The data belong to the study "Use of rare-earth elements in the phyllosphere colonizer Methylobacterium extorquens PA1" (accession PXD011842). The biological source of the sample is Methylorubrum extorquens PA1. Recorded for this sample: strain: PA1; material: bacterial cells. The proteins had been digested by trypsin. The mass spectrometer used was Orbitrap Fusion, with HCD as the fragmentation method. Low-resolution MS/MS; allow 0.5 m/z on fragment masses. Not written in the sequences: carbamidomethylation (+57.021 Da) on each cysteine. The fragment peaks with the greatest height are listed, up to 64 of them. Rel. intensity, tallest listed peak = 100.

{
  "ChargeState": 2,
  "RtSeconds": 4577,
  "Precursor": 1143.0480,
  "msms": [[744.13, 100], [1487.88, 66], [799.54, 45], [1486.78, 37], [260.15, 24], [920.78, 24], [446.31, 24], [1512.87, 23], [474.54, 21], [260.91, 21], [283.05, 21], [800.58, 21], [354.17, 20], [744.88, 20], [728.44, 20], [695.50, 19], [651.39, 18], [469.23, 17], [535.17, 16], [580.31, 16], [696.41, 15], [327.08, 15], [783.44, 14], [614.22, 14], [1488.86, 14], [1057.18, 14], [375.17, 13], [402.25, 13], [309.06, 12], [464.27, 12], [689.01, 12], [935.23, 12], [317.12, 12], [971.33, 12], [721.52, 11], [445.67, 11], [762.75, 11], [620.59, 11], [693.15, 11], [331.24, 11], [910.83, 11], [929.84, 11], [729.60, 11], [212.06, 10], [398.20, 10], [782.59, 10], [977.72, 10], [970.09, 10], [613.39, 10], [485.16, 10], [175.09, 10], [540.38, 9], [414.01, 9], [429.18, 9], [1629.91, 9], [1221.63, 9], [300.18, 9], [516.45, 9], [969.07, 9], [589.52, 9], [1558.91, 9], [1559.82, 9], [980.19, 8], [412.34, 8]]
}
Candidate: MQADPNAAPPALDDETLAFAAR
Assignment confidence: 99%
PTMs: none; Theoretical neutral mass: 2284.0794 Da; Mass error: +0.9 ppm; Explained intensity: 39%; Backbone bonds with an ion: 11 of 21
Labelled peaks:
175.09,y1+
317.12,y3+
464.27,y4+
535.17,y5+
1221.63,y11+
695.50,y13++
1486.78,y14+
744.13,y14++
920.78,y18++
260.15,b2+
331.24,b3+
446.31,b4+
728.44,b7+
799.54,b8+
300.18,y3-NH3+
429.18,b4-NH3+
729.60,b7+ iso1
800.58,b8+ iso1